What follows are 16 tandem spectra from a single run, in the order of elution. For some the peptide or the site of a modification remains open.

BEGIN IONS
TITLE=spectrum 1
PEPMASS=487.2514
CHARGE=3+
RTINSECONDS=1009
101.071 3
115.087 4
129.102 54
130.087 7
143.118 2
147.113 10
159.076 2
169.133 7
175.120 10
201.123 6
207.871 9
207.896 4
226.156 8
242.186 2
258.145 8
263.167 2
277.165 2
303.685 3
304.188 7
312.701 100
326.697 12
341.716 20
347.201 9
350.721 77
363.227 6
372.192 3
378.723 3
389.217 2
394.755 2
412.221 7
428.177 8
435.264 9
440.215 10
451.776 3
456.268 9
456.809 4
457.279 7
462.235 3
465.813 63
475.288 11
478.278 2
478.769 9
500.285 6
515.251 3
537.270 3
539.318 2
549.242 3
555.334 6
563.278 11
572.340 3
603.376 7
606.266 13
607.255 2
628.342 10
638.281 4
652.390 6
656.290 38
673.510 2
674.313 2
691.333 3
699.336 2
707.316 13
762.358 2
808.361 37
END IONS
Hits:
1) GKRNPVTTGC[+57.0215]NQK (confidence 0.99)
Peaks accounted for: 129.102 is y1-H2O; 808.361 is y7; 606.266 is y5; 707.316 is y6; 326.697 is b6^2+; 147.113 is y1; 456.268 is b4; 258.145 is y2-NH3; 130.087 is y1-NH3; 652.390 is b6; 101.071 is imm Q; 549.242 is y4; 372.192 is y3-NH3; 389.217 is y3; 277.165 is b5^2+

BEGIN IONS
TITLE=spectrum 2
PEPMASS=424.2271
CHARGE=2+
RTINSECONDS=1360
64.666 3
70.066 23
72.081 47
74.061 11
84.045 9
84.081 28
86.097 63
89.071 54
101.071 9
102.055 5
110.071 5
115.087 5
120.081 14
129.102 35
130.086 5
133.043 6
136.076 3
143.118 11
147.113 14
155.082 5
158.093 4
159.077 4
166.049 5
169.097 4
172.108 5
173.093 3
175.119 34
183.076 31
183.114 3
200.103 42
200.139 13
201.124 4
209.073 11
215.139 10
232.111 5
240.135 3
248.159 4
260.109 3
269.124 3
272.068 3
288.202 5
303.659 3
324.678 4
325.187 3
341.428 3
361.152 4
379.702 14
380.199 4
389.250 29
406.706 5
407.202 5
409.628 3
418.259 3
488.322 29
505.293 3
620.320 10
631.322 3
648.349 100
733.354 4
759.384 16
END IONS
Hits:
1) AQC[+57.0215]VTLR (confidence 0.99)
Peaks accounted for: 648.349 is y5; 86.097 is imm L/I; 72.081 is imm V; 200.103 is b2; 175.119 is y1; 183.076 is b2-NH3; 488.322 is y4; 389.250 is y3; 759.384 is y6-NH3; 379.702 is y6-H2O^2+; 74.061 is imm T; 215.139 is int(TL); 101.071 is imm Q; 84.045 is imm Q-NH3; 133.043 is imm C(cam); 172.108 is a2; 288.202 is y2; 201.124 is int(VT); 158.093 is y1-NH3; 361.152 is int(C[+57.0215]VT); 324.678 is y5^2+; 183.114 is int(VT-H2O); 631.322 is y5-NH3

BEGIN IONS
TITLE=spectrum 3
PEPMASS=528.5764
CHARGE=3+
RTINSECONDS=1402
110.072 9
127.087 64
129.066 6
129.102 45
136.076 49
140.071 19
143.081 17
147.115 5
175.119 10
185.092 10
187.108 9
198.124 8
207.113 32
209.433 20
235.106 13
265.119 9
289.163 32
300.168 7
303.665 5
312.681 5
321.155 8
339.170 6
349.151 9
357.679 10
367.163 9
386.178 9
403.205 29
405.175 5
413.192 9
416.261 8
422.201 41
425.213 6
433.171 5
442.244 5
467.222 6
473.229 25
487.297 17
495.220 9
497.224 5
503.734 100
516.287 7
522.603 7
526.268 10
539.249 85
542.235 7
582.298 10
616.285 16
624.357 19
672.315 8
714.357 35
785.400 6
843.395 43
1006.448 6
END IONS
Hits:
1) WGTAQMAPYAM[+15.9949]ANR (confidence 0.40)
2) WGTAQM[+15.9949]APYAMANR (confidence 0.20)
3) EADHVM[+15.9949]PGDEAGLAR (confidence 0.10)
Peaks accounted for for the first candidate: 136.076 is imm Y; 843.395 is b8; 289.163 is y2; 175.119 is y1; 1006.448 is b9

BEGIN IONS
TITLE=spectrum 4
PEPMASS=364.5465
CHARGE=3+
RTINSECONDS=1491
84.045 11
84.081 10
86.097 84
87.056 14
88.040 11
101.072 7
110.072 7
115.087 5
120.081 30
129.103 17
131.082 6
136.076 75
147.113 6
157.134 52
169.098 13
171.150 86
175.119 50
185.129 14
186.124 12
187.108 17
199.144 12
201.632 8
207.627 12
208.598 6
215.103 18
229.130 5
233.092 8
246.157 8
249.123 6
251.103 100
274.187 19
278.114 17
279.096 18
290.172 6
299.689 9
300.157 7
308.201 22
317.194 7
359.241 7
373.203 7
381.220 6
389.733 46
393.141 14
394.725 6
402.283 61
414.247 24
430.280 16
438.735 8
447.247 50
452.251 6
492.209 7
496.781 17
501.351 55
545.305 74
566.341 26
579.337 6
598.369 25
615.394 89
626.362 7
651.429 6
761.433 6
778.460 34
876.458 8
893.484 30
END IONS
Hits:
1) VVDYNVKVR (confidence 0.99)
Peaks accounted for: 251.103 is int(DY-CO); 615.394 is y5; 171.150 is a2; 136.076 is imm Y; 402.283 is y3; 501.351 is y4; 447.247 is y7^2+; 175.119 is y1; 389.733 is y6^2+; 778.460 is y6; 893.484 is y7; 598.369 is y5-NH3; 308.201 is y5^2+; 274.187 is y2; 279.096 is int(DY); 215.103 is int(VD); 187.108 is int(VD-CO); 278.114 is int(YN); 496.781 is y8^2+; 393.141 is int(DYN); 87.056 is imm N; 199.144 is b2; 88.040 is imm D; 84.081 is imm K-NH3; 299.689 is y5-NH3^2+; 876.458 is y7-NH3; 438.735 is y7-NH3^2+; 492.209 is int(VDYN); 381.220 is y6-NH3^2+; 761.433 is y6-NH3

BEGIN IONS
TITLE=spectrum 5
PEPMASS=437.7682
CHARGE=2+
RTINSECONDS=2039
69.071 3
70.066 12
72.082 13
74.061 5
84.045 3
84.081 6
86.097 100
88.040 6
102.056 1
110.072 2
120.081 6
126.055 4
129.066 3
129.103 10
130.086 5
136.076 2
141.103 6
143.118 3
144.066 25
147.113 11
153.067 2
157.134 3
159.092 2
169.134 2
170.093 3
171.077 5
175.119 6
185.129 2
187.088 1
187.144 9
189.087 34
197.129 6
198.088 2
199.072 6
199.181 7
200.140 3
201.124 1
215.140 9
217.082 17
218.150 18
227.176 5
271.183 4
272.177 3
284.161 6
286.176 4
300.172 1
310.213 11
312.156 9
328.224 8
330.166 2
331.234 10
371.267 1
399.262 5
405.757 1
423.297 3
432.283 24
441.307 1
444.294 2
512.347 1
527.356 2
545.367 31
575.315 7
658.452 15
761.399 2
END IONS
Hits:
1) DTIITLAK (confidence 0.99)
Peaks accounted for: 86.097 is imm L/I; 189.087 is a2; 545.367 is y5; 432.283 is y4; 218.150 is y2; 217.082 is b2; 658.452 is y6; 147.113 is y1; 310.213 is int(TII-H2O); 331.234 is y3; 129.103 is y1-H2O; 187.144 is int(TI-CO); 312.156 is b3-H2O; 215.140 is int(TI); 328.224 is int(TII); 199.181 is int(II-CO); 199.072 is b2-H2O; 84.081 is imm K-NH3; 88.040 is a1; 197.129 is int(TI-H2O); 227.176 is int(II); 130.086 is y1-NH3; 399.262 is int(ITLA); 74.061 is imm T; 286.176 is int(TLA); 157.134 is int(LA-CO); 200.140 is y2-H2O; 185.129 is int(LA); 330.166 is b3; 527.356 is y5-H2O; 201.124 is y2-NH3; 441.307 is int(IITL)

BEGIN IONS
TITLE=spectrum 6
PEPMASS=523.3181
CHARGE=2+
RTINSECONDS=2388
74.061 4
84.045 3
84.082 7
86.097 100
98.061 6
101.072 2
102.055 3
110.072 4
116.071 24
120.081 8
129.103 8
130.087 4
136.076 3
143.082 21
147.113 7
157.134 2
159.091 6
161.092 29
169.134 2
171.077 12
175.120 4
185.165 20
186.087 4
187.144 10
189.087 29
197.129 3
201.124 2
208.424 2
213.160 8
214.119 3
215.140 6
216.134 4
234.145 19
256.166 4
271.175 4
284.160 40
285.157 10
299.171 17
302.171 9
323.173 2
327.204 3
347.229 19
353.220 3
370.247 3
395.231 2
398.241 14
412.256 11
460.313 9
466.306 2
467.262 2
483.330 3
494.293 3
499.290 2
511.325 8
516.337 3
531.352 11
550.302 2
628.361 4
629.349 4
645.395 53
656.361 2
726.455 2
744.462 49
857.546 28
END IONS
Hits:
1) STLVNALLSK (confidence 0.99)
Peaks accounted for: 86.097 is imm L/I; 645.395 is y6; 744.462 is y7; 284.160 is b3-H2O; 161.092 is a2; 189.087 is b2; 857.546 is y8; 185.165 is int(LV-CO); 347.229 is y3; 234.145 is y2; 299.171 is int(NAL); 398.241 is int(LVNA); 171.077 is b2-H2O; 412.256 is int(NALL); 531.352 is y5; 285.157 is int(VNA); 187.144 is int(TL-CO); 460.313 is y4; 302.171 is b3; 129.103 is y1-H2O; 213.160 is int(LV); 84.082 is imm K-NH3; 147.113 is y1; 215.140 is int(TL); 628.361 is y6-NH3; 186.087 is int(NA); 74.061 is imm T; 130.087 is y1-NH3; 216.134 is y2-H2O; 214.119 is int(VN); 197.129 is int(TL-H2O); 327.204 is int(LVN); 201.124 is int(LS); 726.455 is y7-H2O

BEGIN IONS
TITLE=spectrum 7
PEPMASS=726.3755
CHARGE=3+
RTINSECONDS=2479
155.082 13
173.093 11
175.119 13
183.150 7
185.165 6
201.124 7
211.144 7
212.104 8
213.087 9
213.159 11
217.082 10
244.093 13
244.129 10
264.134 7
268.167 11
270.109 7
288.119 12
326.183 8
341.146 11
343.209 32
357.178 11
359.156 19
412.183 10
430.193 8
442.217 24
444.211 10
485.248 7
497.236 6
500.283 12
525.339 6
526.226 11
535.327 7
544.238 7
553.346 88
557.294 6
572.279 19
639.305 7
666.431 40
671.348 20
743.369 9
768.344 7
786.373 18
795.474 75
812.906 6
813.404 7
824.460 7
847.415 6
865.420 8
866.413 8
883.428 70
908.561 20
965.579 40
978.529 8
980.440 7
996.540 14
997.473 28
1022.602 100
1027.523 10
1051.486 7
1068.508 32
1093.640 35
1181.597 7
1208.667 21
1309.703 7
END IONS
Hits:
1) ATGPLLSIDQIANPDVSSNHK (confidence 0.99)
Peaks accounted for: 883.428 is y8; 1068.508 is y10; 997.473 is y9; 442.217 is y8^2+; 671.348 is y6; 572.279 is y5; 786.373 is y7; 996.540 is b10; 155.082 is b2-H2O; 357.178 is int(IDQ); 268.167 is int(GPL); 173.093 is b2; 444.211 is int(SIDQ); 978.529 is b10-H2O; 865.420 is y8-H2O; 212.104 is b3-H2O; 535.327 is b6-H2O; 1051.486 is y10-NH3; 980.440 is y9-NH3; 485.248 is y4; 813.404 is y15^2+ isotope; 1181.597 is y11; 812.906 is y15^2+
Probable co-eluting peptide: AATDAGGIELPLPAR (2+, m/z 726.40): 175.119 is y1; 244.129 is b3; 343.209 is y3; 359.156 is b4; 430.193 is b5; 544.238 is b7; 553.346 is y5; 666.431 is y6; 795.474 is y7; 908.561 is y8; 965.579 is y9; 1022.602 is y10; 1093.640 is y11; 1208.667 is y12

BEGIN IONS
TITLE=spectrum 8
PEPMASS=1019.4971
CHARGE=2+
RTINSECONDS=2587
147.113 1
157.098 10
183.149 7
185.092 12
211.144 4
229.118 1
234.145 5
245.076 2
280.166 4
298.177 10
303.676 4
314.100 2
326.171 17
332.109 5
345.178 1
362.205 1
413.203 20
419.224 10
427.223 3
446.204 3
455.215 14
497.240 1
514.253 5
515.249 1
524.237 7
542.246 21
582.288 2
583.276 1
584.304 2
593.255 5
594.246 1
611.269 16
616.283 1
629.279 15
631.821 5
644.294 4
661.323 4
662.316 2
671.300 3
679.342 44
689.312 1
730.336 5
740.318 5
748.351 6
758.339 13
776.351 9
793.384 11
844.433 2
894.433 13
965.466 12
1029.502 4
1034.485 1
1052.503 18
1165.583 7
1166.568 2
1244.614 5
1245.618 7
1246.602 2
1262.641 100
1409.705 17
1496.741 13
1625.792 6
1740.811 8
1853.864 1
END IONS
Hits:
1) SPIDESFPLSATNPYGQSK (confidence 0.99)
Peaks accounted for: 1262.641 is y12; 679.342 is y6; 542.246 is b5; 413.203 is b4; 1052.503 is y10; 1409.705 is y13; 326.171 is int(PID); 611.269 is b6-H2O; 629.279 is b6; 455.215 is int(PIDE); 1496.741 is y14; 758.339 is b7-H2O; 894.433 is y8; 965.466 is y9; 185.092 is b2; 793.384 is y7; 419.224 is y4; 298.177 is b3; 157.098 is a2; 776.351 is b7; 1740.811 is y16; 183.149 is int(PI-CO); 1245.618 is y12-H2O isotope; 1165.583 is y11; 524.237 is b5-H2O; 748.351 is a7; 1625.792 is y15; 234.145 is y2; 631.821 is y12^2+; 332.109 is int(DES); 1244.614 is y12-H2O; 514.253 is a5; 211.144 is int(PI); 661.323 is y6-H2O; 280.166 is b3-H2O; 446.204 is int(PYGQ); 584.304 is int(PLSATN); 582.288 is y5; 662.316 is y6-NH3; 245.076 is int(DE); 314.100 is int(DES-H2O); 229.118 is int(ID); 689.312 is int(PIDESF); 345.178 is y3-NH3; 362.205 is y3; 1034.485 is y10-H2O; 147.113 is y1

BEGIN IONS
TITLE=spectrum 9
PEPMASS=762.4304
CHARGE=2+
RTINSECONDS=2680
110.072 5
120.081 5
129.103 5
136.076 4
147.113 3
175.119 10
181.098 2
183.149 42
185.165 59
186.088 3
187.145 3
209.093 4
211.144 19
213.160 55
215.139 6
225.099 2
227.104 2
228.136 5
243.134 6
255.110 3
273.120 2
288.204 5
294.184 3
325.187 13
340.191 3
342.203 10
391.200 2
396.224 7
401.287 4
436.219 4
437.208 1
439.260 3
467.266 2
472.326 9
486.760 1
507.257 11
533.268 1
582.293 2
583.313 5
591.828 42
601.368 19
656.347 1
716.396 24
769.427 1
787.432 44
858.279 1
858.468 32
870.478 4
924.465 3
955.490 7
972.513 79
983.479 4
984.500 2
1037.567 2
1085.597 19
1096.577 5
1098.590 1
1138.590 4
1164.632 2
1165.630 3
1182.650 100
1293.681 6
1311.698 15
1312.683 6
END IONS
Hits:
1) VLEPINAADEALLR (confidence 0.99)
Peaks accounted for: 1182.650 is y11; 972.513 is y9; 185.165 is a2; 213.160 is b2; 787.432 is y7; 183.149 is int(PI-CO); 591.828 is y11^2+; 858.468 is y8; 716.396 is y6; 211.144 is int(PI); 601.368 is y5; 1085.597 is y10; 1311.698 is y12; 325.187 is int(PIN); 175.119 is y1; 342.203 is b3; 472.326 is y4; 396.224 is int(PINA); 955.490 is y9-NH3; 1293.681 is y12-H2O; 243.134 is int(LE); 215.139 is int(LE-CO); 228.136 is int(IN); 288.204 is y2; 583.313 is y11-NH3^2+; 209.093 is int(EP-H2O); 401.287 is y3; 439.260 is b4; 1165.630 is y11-NH3; 186.088 is int(NA); 227.104 is int(EP); 582.293 is int(PINAAD); 1164.632 is y11-H2O; 467.266 is int(PINAA); 769.427 is y7-H2O; 486.760 is y9^2+; 656.347 is y12^2+

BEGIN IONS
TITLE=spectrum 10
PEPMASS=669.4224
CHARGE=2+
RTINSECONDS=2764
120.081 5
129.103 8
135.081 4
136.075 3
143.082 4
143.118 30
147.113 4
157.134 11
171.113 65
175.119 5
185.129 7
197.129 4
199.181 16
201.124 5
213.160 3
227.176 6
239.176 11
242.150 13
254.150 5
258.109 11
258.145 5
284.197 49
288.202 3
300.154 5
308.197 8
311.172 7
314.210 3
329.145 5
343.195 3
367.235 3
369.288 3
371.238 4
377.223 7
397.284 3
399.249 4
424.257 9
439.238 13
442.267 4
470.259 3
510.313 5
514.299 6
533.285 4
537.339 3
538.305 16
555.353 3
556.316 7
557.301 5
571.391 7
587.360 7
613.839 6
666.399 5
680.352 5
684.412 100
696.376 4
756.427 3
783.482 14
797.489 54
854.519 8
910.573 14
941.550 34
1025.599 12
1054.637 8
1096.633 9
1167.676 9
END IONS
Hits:
1) AVLISAVPPIMVK (confidence 0.90)
Peaks accounted for: 684.412 is y6; 171.113 is b2; 284.197 is b3; 941.550 is y9; 143.118 is a2; 199.181 is int(LI-CO); 538.305 is int(PPIMV); 783.482 is y7; 439.238 is int(PPIM); 1054.637 is y10; 854.519 is y8; 308.197 is int(PPI); 129.103 is y1-H2O; 377.223 is y3; 587.360 is y5; 227.176 is int(LI); 258.145 is int(SAV); 201.124 is int(IS); 147.113 is y1; 197.129 is int(VP); 397.284 is b4; 314.210 is int(LIS); 555.353 is b6; 537.339 is b6-H2O; 369.288 is a4; 213.160 is int(VL)

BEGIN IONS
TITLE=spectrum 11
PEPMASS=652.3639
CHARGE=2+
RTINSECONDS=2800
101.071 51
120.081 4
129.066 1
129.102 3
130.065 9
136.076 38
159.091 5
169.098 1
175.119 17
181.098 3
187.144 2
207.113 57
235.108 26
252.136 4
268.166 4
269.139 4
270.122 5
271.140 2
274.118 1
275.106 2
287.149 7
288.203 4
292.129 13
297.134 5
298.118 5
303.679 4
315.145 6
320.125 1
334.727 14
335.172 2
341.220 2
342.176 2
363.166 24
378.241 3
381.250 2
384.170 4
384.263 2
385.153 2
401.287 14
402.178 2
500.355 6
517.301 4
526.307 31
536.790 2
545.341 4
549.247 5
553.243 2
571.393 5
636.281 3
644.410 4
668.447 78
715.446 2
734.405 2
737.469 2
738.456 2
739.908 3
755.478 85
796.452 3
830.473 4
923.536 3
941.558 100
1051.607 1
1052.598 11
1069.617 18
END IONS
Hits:
1) AYQWSPAVLLR (confidence 0.99)
Peaks accounted for: 941.558 is y8; 755.478 is y7; 668.447 is y6; 207.113 is a2; 101.071 is imm Q; 136.076 is imm Y; 526.307 is y9-H2O^2+; 235.108 is b2; 363.166 is b3; 1069.617 is y9; 175.119 is y1; 401.287 is y3; 334.727 is y6^2+; 292.129 is int(YQ); 1052.598 is y9-NH3; 287.149 is int(QW-CO); 315.145 is int(QW); 500.355 is y4; 571.393 is y5; 549.247 is b4; 159.091 is imm W; 288.203 is y2; 384.170 is int(QWS-H2O); 268.166 is int(PAV); 636.281 is b5; 378.241 is y7^2+; 381.250 is int(PAVL); 335.172 is a3; 402.178 is int(QWS); 738.456 is y7-NH3; 384.263 is y3-NH3; 737.469 is y7-H2O; 1051.607 is y9-H2O; 274.118 is int(WS); 169.098 is int(PA)

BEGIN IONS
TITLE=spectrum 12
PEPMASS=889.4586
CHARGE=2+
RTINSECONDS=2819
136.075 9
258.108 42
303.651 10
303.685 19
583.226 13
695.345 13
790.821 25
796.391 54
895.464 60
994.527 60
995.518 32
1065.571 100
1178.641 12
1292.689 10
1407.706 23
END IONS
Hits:
1) GEALDNLAVVTSFQASR (confidence 0.99)
Peaks accounted for: 1065.571 is y10; 994.527 is y9; 895.464 is y8; 796.391 is y7; 258.108 is b3; 1407.706 is y13; 583.226 is b6-NH3; 695.345 is y6; 1178.641 is y11; 1292.689 is y12

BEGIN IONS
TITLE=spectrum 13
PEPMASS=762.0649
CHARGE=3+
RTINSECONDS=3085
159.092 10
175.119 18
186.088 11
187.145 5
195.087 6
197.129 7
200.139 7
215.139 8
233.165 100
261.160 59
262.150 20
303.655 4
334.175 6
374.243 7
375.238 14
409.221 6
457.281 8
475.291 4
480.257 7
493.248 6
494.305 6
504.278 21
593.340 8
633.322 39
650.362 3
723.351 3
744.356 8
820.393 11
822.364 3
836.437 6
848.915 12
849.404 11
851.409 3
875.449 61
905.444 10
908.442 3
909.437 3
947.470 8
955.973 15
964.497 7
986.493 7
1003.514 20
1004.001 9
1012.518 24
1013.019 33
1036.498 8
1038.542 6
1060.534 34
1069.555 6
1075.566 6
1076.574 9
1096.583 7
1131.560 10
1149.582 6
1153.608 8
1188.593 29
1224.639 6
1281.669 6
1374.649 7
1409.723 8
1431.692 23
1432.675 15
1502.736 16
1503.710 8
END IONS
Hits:
1) FLLTLGHAGWGAGQLEEEISR (confidence 0.99)
Peaks accounted for: 233.165 is a2; 875.449 is y7; 261.160 is b2; 633.322 is y5; 1060.534 is y9; 1013.019 is y19^2+ isotope; 1188.593 is y11; 1012.518 is y19^2+; 1431.692 is y13; 504.278 is y4; 262.150 is y2; 1003.514 is y8; 175.119 is y1; 1502.736 is y14; 955.973 is y18^2+; 375.238 is y3; 848.915 is y16^2+; 186.088 is int(GQ); 820.393 is y15^2+; 159.092 is imm W; 905.444 is y17^2+; 1131.560 is y10; 1004.001 is y19-NH3^2+; 457.281 is b4-H2O; 215.139 is int(LT); 744.356 is y6-H2O; 1153.608 is b11; 947.470 is y18-NH3^2+; 1409.723 is b14; 1374.649 is y12; 1096.583 is b10; 197.129 is int(LT-H2O); 374.243 is b3; 986.493 is y8-NH3; 1224.639 is b12; 493.248 is y8-H2O^2+; 409.221 is int(TLGH); 195.087 is int(GH); 1281.669 is b13; 187.145 is int(LT-CO); 475.291 is b4

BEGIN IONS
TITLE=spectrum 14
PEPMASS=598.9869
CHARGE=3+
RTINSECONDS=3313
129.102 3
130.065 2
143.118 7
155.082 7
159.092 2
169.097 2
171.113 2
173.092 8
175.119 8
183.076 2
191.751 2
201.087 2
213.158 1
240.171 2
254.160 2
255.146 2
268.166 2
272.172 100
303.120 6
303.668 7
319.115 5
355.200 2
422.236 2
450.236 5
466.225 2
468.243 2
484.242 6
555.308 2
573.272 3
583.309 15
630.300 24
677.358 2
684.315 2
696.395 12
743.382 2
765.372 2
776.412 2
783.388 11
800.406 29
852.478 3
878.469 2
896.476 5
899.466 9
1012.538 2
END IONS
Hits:
1) EAPGLSEVLVGLGWDPR (confidence 0.99)
Peaks accounted for: 272.172 is y2; 800.406 is y7; 630.300 is y5; 583.309 is int(PGLSEV); 783.388 is b8; 899.466 is y8; 175.119 is y1; 173.092 is a2; 143.118 is int(GL-CO); 155.082 is int(PG); 484.242 is int(PGLSE); 896.476 is b9; 450.236 is y8^2+; 573.272 is y4; 743.382 is y6; 684.315 is b7; 765.372 is b8-H2O; 171.113 is int(GL); 268.166 is int(PGL); 254.160 is y2-H2O; 183.076 is b2-H2O; 201.087 is b2; 1012.538 is y9; 878.469 is b9-H2O; 255.146 is y2-NH3; 468.243 is b5; 159.092 is imm W; 169.097 is int(AP); 213.158 is int(VL)

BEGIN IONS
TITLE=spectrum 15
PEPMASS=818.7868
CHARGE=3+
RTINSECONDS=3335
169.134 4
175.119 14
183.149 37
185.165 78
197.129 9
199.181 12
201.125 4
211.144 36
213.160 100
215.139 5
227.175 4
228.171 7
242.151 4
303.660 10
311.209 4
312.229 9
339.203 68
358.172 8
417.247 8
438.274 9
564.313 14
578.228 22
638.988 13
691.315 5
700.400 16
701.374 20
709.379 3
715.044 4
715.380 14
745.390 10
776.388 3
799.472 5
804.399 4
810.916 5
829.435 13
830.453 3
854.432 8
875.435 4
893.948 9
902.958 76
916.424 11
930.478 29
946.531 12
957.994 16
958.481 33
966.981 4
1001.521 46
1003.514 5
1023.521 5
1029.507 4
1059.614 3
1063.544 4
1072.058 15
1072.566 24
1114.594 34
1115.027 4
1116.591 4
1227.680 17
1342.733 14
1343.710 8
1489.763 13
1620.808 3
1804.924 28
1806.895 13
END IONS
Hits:
1) VIVPLQPSMFDILATQHFLER (confidence 0.99)
Peaks accounted for: 213.160 is b2; 185.165 is a2; 902.958 is y15^2+; 339.203 is int(PLQ); 1001.521 is y8; 183.149 is int(PL-CO); 211.144 is int(PL); 1114.594 is y9; 958.481 is y16-NH3^2+; 930.478 is y7; 1804.924 is y15; 1072.566 is y18^2+ isotope; 578.228 is int(PSMFD); 701.374 is y5; 1227.680 is y10; 957.994 is y16-H2O^2+; 1072.058 is y18^2+; 175.119 is y1; 564.313 is y4; 1342.733 is y11; 829.435 is y6; 1489.763 is y12; 199.181 is int(IL-CO); 745.390 is y12^2+; 197.129 is int(VP); 312.229 is b3; 438.274 is int(VPLQ); 893.948 is y15-H2O^2+; 417.247 is y3; 854.432 is y14^2+; 691.315 is int(PSMFDI); 1023.521 is y17^2+; 810.916 is y13^2+; 169.134 is int(VP-CO); 966.981 is y16^2+; 1063.544 is y18-NH3^2+; 715.044 is y18^3+; 242.151 is int(LQ); 227.175 is int(IL); 1620.808 is y13

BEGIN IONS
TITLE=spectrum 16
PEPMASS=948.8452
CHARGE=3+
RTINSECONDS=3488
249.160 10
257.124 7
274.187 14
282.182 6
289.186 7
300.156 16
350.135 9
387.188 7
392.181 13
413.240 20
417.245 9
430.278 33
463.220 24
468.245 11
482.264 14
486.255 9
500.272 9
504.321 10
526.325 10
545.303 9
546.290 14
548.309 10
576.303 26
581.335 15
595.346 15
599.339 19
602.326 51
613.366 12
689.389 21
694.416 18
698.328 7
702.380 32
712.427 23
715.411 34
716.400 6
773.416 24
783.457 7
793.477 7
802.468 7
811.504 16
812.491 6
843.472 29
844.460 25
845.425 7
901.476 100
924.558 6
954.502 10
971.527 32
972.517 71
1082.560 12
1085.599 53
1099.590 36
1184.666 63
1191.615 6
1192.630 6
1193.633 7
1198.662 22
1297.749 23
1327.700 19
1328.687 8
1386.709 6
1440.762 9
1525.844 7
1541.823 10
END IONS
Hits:
1) IYDALILDGSELTLEVQQQLGDGVVR (confidence 0.99)
Peaks accounted for: 602.326 is y6; 1099.590 is y10; 715.411 is y7; 430.278 is y4; 971.527 is y9; 843.472 is y8; 576.303 is b5; 463.220 is b4; 1198.662 is y11; 689.389 is b6; 413.240 is y8-H2O^2+; 1327.700 is y12; 300.156 is int(DAL); 274.187 is y2; 392.181 is b3; 1082.560 is y10-NH3; 954.502 is y9-NH3; 1541.823 is y14; 548.309 is a5; 249.160 is a2; 350.135 is int(YDA); 1440.762 is y13; 545.303 is y5; 802.468 is b7; 387.188 is int(GSEL); 1386.709 is b13-H2O
Probable co-eluting peptide: VSLADLIVLAGAAGVEQAAK (2+, m/z 948.55): 289.186 is y3; 417.245 is y4; 486.255 is b5; 546.290 is y5; 599.339 is b6; 702.380 is y7; 712.427 is b7; 773.416 is y8; 901.476 is y10; 972.517 is y11; 1085.599 is y12; 1184.666 is y13; 1297.749 is y14

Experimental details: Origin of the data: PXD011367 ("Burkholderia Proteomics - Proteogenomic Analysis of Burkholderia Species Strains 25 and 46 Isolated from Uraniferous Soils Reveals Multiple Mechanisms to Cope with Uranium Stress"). organism=Burkholderia sp. H5.7(2011). Experimental condition: strain: SRS-46; genome: SAMN08567954; material: cells; treatment: untreated (no uranium); dose: 0 µM uranium; time: 1 day; medium: 4 M medium with 0.04% yeast extract. Peptides were produced with trypsin as the protease. Run on Q Exactive.